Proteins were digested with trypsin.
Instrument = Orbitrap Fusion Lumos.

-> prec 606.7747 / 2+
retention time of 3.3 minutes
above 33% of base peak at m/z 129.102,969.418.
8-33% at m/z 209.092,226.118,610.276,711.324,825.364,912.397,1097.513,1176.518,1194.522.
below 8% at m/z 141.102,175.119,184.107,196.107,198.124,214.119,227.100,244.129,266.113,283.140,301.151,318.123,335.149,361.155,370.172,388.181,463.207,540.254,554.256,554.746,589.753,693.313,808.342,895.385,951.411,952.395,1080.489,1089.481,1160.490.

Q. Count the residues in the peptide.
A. Peptide length = 10 residues.

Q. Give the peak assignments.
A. 175.12 [y1] | 335.15 [y2] | 463.21 [y3] | 610.28 [y4] | 711.32 [y5] | 825.36 [y6] | 912.40 [y7] | 969.42 [y8] | 1097.51 [y9] | 244.13 [b2] | 301.15 [b3] | 388.18 [b4] | 318.12 [y2-NH3] | 693.31 [y5-H2O] | 808.34 [y6-NH3] | 951.41 [y8-H2O] | 952.40 [y8-NH3] | 1080.49 [y9-NH3] | 540.25 [y9-H2O(2+)] | 226.12 [b2-H2O] | 227.10 [b2-NH3] | 283.14 [b3-H2O] | 370.17 [b4-H2O]

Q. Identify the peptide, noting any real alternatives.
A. DKGSNTFQC[Carbamidomethyl]R
Estimated confidence: secure

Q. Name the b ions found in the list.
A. b2, b3 and b4.

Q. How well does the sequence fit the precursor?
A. Theoretical m/z 606.7749; mass error -0.4 ppm.

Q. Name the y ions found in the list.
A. y1, y2, y3, y4, y5, y6, y7, y8 and y9.